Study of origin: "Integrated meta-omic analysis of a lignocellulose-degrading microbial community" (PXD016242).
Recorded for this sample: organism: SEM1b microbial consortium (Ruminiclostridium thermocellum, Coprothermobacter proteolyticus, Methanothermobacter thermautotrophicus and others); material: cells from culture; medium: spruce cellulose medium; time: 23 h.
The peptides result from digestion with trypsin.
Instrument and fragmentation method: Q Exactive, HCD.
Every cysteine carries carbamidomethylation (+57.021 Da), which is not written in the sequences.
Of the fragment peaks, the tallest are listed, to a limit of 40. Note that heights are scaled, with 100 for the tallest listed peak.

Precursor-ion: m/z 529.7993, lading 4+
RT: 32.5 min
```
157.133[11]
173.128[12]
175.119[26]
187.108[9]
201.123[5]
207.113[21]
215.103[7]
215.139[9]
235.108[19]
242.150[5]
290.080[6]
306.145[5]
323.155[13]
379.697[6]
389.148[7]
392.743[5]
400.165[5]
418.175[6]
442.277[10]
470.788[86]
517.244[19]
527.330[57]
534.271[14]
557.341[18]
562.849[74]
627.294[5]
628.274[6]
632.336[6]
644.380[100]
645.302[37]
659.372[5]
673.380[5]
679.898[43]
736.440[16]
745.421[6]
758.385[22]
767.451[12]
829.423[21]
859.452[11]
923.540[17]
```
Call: KCEVQLAYAIGVARPVSVR
Estimated confidence: 99%
Mods: only the fixed ones | Monoisotopic mass: 2115.1623 Da | Precursor error: +2.7 ppm | Matched intensity: 88% | Backbone bonds with an ion: 12 of 18 | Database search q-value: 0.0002 | From protein: S-adenosylmethionine synthase (metK, A3DHM4) | Position in protein: 305-323 | Taxon: Acetivibrio thermocellus | Order taken from the database: K1-E3, A13-R14, P15-V18
Ion assignments: 175.119 is y(1); 557.341 is y(5); 392.743 is y(7)(2+); 442.277 is y(8)(2+); 470.788 is y(9)(2+); 527.330 is y(10)(2+); 562.849 is y(11)(2+); 644.380 is y(12)(2+); 679.898 is y(13)(2+); 736.440 is y(14)(2+); 418.175 is b(3); 517.244 is b(4); 645.302 is b(5); 323.155 is b(5)(2+); 758.385 is b(6); 379.697 is b(6)(2+); 829.423 is b(7); 767.451 is y(7)-NH3; 923.540 is y(9)-NH3; 400.165 is b(3)-H2O; 627.294 is b(5)-H2O; 628.274 is b(5)-NH3; 187.108 is internal-VS; 207.113 is internal-AY-CO; 235.108 is internal-AY; 242.150 is internal-QL; 290.080 is internal-CE; 306.145 is internal-AYA; 389.148 is internal-CEV